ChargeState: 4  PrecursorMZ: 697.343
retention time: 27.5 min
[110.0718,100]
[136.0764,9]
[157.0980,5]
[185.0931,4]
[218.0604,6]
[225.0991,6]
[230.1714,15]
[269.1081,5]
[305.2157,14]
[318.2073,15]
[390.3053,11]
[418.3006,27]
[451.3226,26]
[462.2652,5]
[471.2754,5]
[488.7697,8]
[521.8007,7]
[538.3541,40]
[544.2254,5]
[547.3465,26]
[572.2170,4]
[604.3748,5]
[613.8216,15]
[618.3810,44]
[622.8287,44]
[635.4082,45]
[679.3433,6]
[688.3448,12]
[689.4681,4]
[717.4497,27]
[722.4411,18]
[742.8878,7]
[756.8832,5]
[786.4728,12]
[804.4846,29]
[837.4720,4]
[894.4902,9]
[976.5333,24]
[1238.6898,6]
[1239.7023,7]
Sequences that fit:
#1 [TMTpro]-LEAVSHTSDMHC[Carbamidomethyl]GYGDSPSK[TMTpro] 99%
Mods: a TMTpro tag on the N-terminus, carbamidomethylation on C12 and a TMTpro tag on K20
Formula: C105[13C]14H186N28[15N]4O40S2
Share of listed intensity explained: 87%
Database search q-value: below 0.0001
Organism: Mus musculus
Observed mass: 2785.343 Da
Stretches of unproven order: S8-D9, C12-Y14
What each peak is:
mz,ion
451.3226,y1
538.3541,y2
635.4082,y3
318.2073,y3^2+
722.4411,y4
837.4720,y5
894.4902,y6
418.3006,b1
547.3465,b2
618.3810,b3
717.4497,b4
804.4846,b5
471.2754,b6^2+
521.8007,b7^2+
622.8287,b9^2+
688.3448,b10^2+
756.8832,b11^2+
786.4728,b5-18
462.2652,b6-18^2+
613.8216,b9-18^2+
679.3433,b10-18^2+
390.3053,a1
157.0980,int SP-28
185.0931,int SP
218.0604,int C[Carbamidomethyl]G
225.0991,int SH
269.1081,int MH
110.0718,imm(H)
136.0764,imm(Y)
305.2157,tag ion

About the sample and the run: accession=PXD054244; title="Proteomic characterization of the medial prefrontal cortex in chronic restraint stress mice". Sampled organism(s): Mus musculus. Chronic restraint stress was used to model depression in mice, and proteins of the medial prefrontal cortex were compared between stressed and control mice by TMT-labelled quantitative proteomics. Differential proteins were analysed for functional enrichment, pointing to synaptic function, autophagy and Wnt2b/beta-catenin signalling. Proteins were cut into peptides with trypsin. MS used: Orbitrap Fusion Lumos.